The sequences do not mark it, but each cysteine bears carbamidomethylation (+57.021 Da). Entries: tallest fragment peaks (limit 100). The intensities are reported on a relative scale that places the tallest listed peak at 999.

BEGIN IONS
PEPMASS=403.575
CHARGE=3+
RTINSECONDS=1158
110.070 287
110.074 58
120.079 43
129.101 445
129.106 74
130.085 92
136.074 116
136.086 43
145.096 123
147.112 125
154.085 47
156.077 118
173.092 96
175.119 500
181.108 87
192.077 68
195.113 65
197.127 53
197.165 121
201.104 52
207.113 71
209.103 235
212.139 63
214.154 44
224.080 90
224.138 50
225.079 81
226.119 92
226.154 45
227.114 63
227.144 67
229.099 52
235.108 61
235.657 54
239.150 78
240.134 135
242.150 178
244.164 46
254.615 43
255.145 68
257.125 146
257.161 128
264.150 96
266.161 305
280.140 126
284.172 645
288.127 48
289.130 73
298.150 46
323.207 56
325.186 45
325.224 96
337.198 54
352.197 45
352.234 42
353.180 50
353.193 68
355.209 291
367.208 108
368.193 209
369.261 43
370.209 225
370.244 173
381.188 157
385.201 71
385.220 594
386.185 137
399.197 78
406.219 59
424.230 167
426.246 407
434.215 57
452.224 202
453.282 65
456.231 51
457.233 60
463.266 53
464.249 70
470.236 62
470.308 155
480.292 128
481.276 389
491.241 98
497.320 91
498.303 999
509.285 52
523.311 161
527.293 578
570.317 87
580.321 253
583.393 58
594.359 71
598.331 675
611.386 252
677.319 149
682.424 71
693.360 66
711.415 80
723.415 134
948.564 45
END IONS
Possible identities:
#1 KQQLLATAAHK, 99%
Modified residues: none
Elemental formula: C53H93N17O15
Calculated monoisotopic mass: 1207.7037 Da
Cleavages seen: 9 of 10
Protein match: ATP-dependent DNA helicase Q5 (RECQL5, O94762)
Protein positions: 749-759
Precursor neutral mass: 1207.703 Da
Order taken from the database: K1-Q2
Peak identities: 110.070 imm. H | 120.079 b2-18^2 | 129.101 y1-18 | 130.085 y1-17 | 145.096 int. AT-28 | 147.112 y1 | 173.092 int. AT | 181.108 int. AH-28 | 209.103 int. AH | 214.154 int. QL-28 | 239.150 b2-18 | 240.134 b2-17 | 242.150 int. QL | 255.145 y5-18^2 | 257.125 int. QQ | 257.161 b2 | 264.150 y5^2 | 266.161 y2-18 | 280.140 int. AAH | 284.172 y2 | 337.198 y3-18 | 355.209 y3 | 367.208 b3-18 | 368.193 b3-17 | 370.209 int. QQL | 381.188 int. TAAH | 385.220 b3 | 426.246 y4 | 470.308 a4 | 480.292 b4-18 | 481.276 b4-17 | 498.303 b4 | 509.285 y5-18 | 527.293 y5 | 580.321 y6-18 | 583.393 a5 | 594.359 b5-17 | 598.331 y6 | 611.386 b5 | 682.424 b6 | 711.415 y7

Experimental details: The origin of the sample is Homo sapiens. The sample: clinical group: histologically normal; time: adult; material: testis; extract: basic reversed-phase peptide fractionation; method: basic reversed-phase fractionation, LTQ Orbitrap Elite; fraction: 03. The peptides result from digestion with trypsin. Fragmented by HCD.